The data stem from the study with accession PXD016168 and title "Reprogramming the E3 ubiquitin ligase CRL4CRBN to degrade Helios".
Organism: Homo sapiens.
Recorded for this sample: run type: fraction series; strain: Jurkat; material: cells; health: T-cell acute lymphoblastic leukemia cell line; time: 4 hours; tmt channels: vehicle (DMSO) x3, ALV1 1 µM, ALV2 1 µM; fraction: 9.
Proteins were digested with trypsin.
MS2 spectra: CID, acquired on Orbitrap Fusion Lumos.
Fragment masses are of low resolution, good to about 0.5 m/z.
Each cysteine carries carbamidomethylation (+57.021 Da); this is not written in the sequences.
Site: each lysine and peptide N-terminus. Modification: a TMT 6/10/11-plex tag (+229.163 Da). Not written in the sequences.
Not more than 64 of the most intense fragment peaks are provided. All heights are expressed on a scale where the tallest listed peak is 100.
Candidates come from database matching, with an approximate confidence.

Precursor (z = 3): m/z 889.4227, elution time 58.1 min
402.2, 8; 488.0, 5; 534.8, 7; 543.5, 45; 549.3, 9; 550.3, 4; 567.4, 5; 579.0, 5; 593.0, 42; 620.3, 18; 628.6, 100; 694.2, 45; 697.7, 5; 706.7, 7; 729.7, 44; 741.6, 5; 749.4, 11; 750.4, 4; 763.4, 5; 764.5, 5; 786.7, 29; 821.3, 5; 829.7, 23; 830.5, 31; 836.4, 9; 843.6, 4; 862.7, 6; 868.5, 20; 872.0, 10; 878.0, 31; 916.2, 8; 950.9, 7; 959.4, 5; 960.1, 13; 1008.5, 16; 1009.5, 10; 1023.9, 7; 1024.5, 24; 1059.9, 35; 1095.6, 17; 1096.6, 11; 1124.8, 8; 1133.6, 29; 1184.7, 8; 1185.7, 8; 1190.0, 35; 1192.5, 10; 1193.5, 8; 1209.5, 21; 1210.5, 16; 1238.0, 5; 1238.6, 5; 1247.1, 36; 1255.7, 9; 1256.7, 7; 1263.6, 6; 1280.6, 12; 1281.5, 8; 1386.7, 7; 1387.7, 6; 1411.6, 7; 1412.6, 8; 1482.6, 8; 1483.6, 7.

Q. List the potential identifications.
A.
1. HTVEFNQVAMANSDGSEAM[+15.9949]LNR: secure, 99%

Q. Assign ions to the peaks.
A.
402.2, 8 y3; 488.0, 5 ?; 534.8, 7 ?; 543.5, 45 b7²⁺; 549.3, 9 y4; 550.3, 4 ?; 567.4, 5 b3; 579.0, 5 ?; 593.0, 42 b8²⁺; 620.3, 18 y5; 628.6, 100 b9²⁺; 694.2, 45 b10²⁺; 697.7, 5 ?; 706.7, 7 ?; 729.7, 44 b11²⁺; 741.6, 5 ?; 749.4, 11 y6; 750.4, 4 y6 isotope; 763.4, 5 ?; 764.5, 5 ?; 786.7, 29 b12²⁺; 821.3, 5 ?; 829.7, 23 ?; 830.5, 31 ?; 836.4, 9 y7; 843.6, 4 b5; 862.7, 6 ?; 868.5, 20 ?; 872.0, 10 ?; 878.0, 31 ?; 916.2, 8 b15²⁺; 950.9, 7 ?; 959.4, 5 b16²⁺; 960.1, 13 ?; 1008.5, 16 y9; 1009.5, 10 y9 isotope; 1023.9, 7 b17²⁺; 1024.5, 24 ?; 1059.9, 35 b18²⁺; 1095.6, 17 y10; 1096.6, 11 y10 isotope; 1124.8, 8 ?; 1133.6, 29 ?; 1184.7, 8 b8; 1185.7, 8 ?; 1190.0, 35 b20²⁺; 1192.5, 10 y11-NH3; 1193.5, 8 y11-NH3 isotope; 1209.5, 21 y11; 1210.5, 16 y11 isotope; 1238.0, 5 ?; 1238.6, 5 ?; 1247.1, 36 b21²⁺; 1255.7, 9 b9; 1256.7, 7 b9 isotope; 1263.6, 6 y12-NH3; 1280.6, 12 y12; 1281.5, 8 y12 isotope; 1386.7, 7 b10; 1387.7, 6 b10 isotope; 1411.6, 7 y13; 1412.6, 8 y13 isotope; 1482.6, 8 y14; 1483.6, 7 y14 isotope.

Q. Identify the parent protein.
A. CCR4-NOT transcription complex subunit 6-like (CNOT6L, Q96LI5), residues 298 to 319.

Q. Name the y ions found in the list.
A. y3, y4, y5, y6, y7, y9, y10, y11, y12, y13 and y14.

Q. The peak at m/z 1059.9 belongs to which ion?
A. Peak at m/z 1059.9, assigned b18²⁺: the first 18 residues (HTVEFNQVAMANSDGSEA), charge 2+.